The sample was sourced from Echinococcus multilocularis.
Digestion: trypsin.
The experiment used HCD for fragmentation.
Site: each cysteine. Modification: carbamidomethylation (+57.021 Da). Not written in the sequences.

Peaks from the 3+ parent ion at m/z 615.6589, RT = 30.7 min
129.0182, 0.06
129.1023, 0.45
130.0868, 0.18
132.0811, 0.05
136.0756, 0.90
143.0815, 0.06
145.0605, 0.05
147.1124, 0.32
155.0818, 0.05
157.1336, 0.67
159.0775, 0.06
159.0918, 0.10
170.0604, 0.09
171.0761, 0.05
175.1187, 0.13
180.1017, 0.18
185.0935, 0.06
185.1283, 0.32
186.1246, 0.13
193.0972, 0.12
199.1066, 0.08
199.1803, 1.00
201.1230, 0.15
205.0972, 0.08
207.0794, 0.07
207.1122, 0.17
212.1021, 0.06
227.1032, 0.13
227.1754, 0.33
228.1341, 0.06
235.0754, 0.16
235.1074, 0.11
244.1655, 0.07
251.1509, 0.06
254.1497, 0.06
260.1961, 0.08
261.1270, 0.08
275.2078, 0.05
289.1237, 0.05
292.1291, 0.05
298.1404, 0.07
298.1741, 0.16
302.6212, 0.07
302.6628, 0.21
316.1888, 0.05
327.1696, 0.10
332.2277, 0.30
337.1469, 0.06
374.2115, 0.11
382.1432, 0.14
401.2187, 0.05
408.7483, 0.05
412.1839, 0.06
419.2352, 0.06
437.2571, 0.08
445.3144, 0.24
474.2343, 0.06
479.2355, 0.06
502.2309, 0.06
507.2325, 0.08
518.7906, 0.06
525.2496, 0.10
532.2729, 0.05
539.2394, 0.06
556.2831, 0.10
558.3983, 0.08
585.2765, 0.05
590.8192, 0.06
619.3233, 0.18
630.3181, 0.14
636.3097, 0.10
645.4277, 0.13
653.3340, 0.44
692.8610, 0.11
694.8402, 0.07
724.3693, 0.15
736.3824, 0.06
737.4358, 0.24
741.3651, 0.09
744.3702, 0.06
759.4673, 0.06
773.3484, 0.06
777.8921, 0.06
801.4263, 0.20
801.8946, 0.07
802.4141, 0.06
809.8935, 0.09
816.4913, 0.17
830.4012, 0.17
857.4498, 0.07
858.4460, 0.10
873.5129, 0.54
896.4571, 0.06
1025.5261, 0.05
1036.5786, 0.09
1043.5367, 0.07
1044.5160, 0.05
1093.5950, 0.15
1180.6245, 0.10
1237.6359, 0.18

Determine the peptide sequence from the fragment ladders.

From precursor m/z 615.6589 and charge 3+, the neutral mass comes to 1843.955 Da.

y series (read from the C-terminus; start 19.018, water plus a proton):
y1 147.1124: +128.0946 = K
y2 275.2078: +128.0954 = K
y3 332.2277: +57.0199 = G
y4 445.3144: +113.0867 = L/I
y5 558.3983: +113.0839 = L/I
y6 645.4277: +87.0294 = S
y7 759.4673: +114.0396 = N
y8 816.4913: +57.0240 = G
y9 873.5129: +57.0216 = G
y10 1036.5786: +163.0657 = Y
y11 1093.5950: +57.0164 = G
y12 1180.6245: +87.0295 = S
y13 1237.6359: +57.0114 = G
Final y -> MH+: 607.33 = a gap, not read here

b series | from N-terminus | start H+ (1.007):
b2 227.1754: +226.1681 = tentatively L/I + L/I
b3 374.2115: +147.0361 = M(+15.99)

b 374.2115 plus y 1237.6359 differs from the neutral mass plus two protons by 234.12 = possibly H + P

From these steps alone: <gap 226.1681>M[Oxidation]<gap 234.12>GSGYGGNSLLGKK. Read L as L or I.

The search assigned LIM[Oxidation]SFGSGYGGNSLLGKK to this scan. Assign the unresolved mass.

226.1681 Da is LI, whose residues add up to 226.168.
234.12 Da is SF, whose residues add up to 234.100.
Total: 1843.950 Da calculated, 1843.955 Da from the precursor.

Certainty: 99%
Fragment annotation: y1 = 147.1124, y2 = 275.2078, y3 = 332.2277, y4 = 445.3144, y5 = 558.3983, y6 = 645.4277, y7 = 759.4673, y8 = 816.4913, y8(2+) = 408.7483, y9 = 873.5129, y9(2+) = 437.2571, y10 = 1036.5786, y10(2+) = 518.7906, y11 = 1093.5950, y12 = 1180.6245, y12(2+) = 590.8192, y13 = 1237.6359, y13(2+) = 619.3233, y14(2+) = 692.8610, y15(2+) = 736.3824, y16(2+) = 809.8935, b2 = 227.1754, b3 = 374.2115, y1-H2O = 129.1023, y1-NH3 = 130.0868, y16-CH4SO(2+) = 777.8921, a2 = 199.1803, int. GS = 145.0605, int. GK = 186.1246, int. SL = 201.1230, int. FG = 205.0972, int. M[Oxidation]S-CO = 207.0794, int. SF-CO = 207.1122, int. M[Oxidation]S = 235.0754, int. SF = 235.1074, int. IM[Oxidation] = 261.1270, int. SFG = 292.1291, int. M[Oxidation]SF = 382.1432, Y immonium = 136.0756